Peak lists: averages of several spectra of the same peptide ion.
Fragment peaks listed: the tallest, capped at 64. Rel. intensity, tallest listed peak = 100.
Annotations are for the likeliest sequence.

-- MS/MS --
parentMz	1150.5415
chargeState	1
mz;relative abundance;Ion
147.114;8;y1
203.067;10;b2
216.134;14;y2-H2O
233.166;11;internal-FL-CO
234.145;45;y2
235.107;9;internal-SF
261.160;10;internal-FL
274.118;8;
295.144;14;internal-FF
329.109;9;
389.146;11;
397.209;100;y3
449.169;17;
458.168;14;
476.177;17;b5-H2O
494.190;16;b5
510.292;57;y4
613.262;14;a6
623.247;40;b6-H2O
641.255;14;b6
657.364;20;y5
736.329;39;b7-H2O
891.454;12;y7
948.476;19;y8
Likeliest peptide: SDGSFFLYSK [secure]
Calculated mass: 1149.5342 Da | Explained intensity: 89% | Bonds covered: 7 of 9

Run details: The peptide ions were fragmented by HCD.